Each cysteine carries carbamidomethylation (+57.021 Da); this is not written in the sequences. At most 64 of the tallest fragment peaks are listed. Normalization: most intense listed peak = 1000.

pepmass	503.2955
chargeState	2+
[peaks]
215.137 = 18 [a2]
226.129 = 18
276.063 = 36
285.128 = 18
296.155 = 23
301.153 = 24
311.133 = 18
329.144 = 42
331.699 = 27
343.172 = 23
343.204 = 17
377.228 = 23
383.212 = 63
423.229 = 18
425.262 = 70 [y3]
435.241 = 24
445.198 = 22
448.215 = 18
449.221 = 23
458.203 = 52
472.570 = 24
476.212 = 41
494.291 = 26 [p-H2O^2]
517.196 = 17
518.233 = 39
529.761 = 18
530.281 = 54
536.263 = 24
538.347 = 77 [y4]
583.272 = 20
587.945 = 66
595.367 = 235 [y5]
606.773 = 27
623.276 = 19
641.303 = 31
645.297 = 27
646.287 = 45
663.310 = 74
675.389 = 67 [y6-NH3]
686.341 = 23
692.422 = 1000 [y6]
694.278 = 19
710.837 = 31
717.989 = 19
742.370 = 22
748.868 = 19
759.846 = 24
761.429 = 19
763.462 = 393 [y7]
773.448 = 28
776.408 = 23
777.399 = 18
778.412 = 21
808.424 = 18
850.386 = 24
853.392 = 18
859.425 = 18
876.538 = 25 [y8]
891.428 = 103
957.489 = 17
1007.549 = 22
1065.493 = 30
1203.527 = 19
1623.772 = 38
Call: ELAPGLHLR [near certain]
Mods: none
Elemental formula: C45H76N14O12
Calculated mass: 1004.5767 Da
Precursor mass error: -0.3 ppm
Intensity explained: 55%
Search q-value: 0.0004
Protein match: Tubulointerstitial nephritis antigen-like (TINAGL1, Q9GZM7)
Position in protein: 30-38
Organism: Homo sapiens
Neutral mass: 1004.576 Da
Residues the ladder does not order: H7-R9

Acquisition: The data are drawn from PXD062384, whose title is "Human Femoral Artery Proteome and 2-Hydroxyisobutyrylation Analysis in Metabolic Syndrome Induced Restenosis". Species sampled: Homo sapiens. Proteins were proteolysed with trypsin. The instrument was timsTOF Pro. Processing: isotope clusters collapsed and converted to charge 1; other peaks left as measured.